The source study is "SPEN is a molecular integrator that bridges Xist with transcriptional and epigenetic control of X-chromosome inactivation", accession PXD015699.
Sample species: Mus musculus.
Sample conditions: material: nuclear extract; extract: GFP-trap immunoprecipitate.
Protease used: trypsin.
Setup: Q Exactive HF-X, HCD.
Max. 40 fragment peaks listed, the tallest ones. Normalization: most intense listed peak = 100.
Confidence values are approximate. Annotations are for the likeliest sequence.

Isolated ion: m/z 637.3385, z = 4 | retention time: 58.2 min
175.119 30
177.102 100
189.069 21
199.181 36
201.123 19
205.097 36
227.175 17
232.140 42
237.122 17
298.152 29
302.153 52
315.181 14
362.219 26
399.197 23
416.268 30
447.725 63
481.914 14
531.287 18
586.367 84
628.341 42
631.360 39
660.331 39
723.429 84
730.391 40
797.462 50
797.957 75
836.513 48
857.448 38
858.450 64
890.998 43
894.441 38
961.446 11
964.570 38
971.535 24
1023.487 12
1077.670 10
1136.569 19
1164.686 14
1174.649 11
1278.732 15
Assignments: 175.119 y1; 531.287 y4; 660.331 y5; 399.197 y6 2+; 894.441 y7; 447.725 y7 2+; 1023.487 y8; 1136.569 y9; 481.914 y12 3+; 227.175 b2; 1174.649 b11; 199.181 a2
Peptide matches:
- LLTAHELPLDAHVLEPHEDLQR (confidence 99%)
Molecular formula: C113H180N32O35
Theoretical neutral mass: 2545.3289 Da
Error: -1.6 ppm
Matched intensity: 22%
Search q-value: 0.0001
Protein's organism: Mus musculus
Neutral mass: 2545.325 Da
Probable co-eluting peptide: KWTTLNSLQLHGLQLR, 3+, precursor 636.70. Ions: 315.181 b2; 586.367 y5; 723.429 y6; 836.513 y7; 964.570 y8; 1164.686 y10; 1278.732 y11